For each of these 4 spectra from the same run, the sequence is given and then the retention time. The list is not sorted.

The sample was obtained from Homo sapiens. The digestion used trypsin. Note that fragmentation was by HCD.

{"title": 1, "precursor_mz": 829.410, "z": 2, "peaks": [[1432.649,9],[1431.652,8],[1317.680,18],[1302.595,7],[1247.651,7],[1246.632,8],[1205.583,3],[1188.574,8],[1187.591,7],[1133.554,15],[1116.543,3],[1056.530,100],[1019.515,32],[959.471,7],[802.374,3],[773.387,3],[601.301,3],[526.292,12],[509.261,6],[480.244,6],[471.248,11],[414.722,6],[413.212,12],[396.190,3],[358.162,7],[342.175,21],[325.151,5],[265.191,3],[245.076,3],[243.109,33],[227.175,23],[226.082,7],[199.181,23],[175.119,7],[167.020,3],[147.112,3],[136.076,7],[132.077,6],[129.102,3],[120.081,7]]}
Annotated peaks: y1 (175.119) | a2 (199.181) | b2 (227.175) | int(EN[Deamidated]) (245.076) | int(LEN[Deamidated]) (358.162) | y6(2+) (414.722) | b4 (471.248) | y7(2+) (480.244) | y7 (959.471) | y8 (1056.530) | y9 (1187.591) | y10 (1302.595) | y11 (1431.652) | y11+i (1432.649)
Best hit: LLEN[Deamidated]MPMPWEQIR [0.99]
tR = 58.4 min

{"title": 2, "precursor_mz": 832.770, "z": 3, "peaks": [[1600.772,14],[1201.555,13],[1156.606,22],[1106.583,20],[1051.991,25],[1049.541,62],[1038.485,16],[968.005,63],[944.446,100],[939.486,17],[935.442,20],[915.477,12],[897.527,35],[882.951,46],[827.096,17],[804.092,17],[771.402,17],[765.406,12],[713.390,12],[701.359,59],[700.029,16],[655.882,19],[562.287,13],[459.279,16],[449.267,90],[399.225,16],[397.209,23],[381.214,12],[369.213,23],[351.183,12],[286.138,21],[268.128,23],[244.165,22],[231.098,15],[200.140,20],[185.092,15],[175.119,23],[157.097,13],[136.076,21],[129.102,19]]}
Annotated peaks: Y immonium (136.076) | a2 (157.097) | y1 (175.119) | b2 (185.092) | b3-H2O (268.128) | b3 (286.138) | b4-H2O (381.214) | b4 (399.225) | y7(2+) (449.267) | y3 (459.279) | b5 (562.287) | y11(2+) (655.882) | y12(2+) (713.390) | y20(3+) (771.402) | p-NH3(3+) (827.096) | y15(2+) (882.951) | y7 (897.527) | y16(2+) (939.486) | y17(2+) (968.005) | y18(2+) (1049.541) | y20(2+) (1156.606)
Best hit: SPTLYGISHDDLKGDPLLDQRR [0.99]
tR = 45.2 min

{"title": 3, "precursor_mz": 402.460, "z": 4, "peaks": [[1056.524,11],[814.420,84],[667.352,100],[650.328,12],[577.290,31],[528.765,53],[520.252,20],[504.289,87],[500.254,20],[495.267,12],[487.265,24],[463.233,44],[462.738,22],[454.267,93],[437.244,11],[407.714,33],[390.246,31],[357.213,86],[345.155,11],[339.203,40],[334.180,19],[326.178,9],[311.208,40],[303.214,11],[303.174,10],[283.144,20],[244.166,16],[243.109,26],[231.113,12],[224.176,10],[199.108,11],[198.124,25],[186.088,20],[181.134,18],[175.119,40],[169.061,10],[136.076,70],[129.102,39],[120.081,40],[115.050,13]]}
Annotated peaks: int(GG) (115.050) | F immonium (120.081) | Y immonium (136.076) | y1 (175.119) | int(GQ) (186.088) | b2-H2O (224.176) | int(GGQ) (243.109) | y2 (303.214) | y5(2+) (334.180) | b3-H2O (339.203) | b3 (357.213) | y3 (390.246) | y6(2+) (407.714) | b4-NH3 (437.244) | b4 (454.267) | y7-H2O(2+) (462.738) | y7-NH3(2+) (463.233) | y4-NH3 (487.265) | y8(2+) (500.254) | y4 (504.289) | y9-NH3(2+) (520.252) | y9(2+) (528.765) | y10(2+) (577.290) | y5-NH3 (650.328) | y5 (667.352) | y6 (814.420) | y9 (1056.524)
Best hit: KLDPPGGQFYNSKR [0.90]
tR = 33.0 min

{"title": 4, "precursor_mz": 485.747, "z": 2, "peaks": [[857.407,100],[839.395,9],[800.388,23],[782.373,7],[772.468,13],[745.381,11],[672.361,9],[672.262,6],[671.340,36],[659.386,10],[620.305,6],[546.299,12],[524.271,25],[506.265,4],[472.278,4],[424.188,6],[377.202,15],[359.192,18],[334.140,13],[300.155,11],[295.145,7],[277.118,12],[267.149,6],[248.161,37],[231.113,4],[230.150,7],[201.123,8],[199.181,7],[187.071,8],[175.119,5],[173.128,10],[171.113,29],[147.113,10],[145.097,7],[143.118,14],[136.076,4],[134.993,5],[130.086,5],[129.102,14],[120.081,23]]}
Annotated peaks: F immonium (120.081) | y1-H2O (129.102) | y1-NH3 (130.086) | a2 (143.118) | y1 (147.113) | b2 (171.113) | int(GE) (187.071) | y2-H2O (230.150) | y2 (248.161) | int(FF-CO) (267.149) | int(EF) (277.118) | int(FF) (295.145) | b3 (300.155) | int(GEF) (334.140) | y3-H2O (359.192) | y3 (377.202) | int(EFF) (424.188) | y4-H2O (506.265) | y4 (524.271) | y5 (671.340) | y6-H2O (782.373) | y6 (800.388) | y7-H2O (839.395) | y7 (857.407)
Best hit: LGEFFQ[Deamidated]TK [0.99]
tR = 42.4 min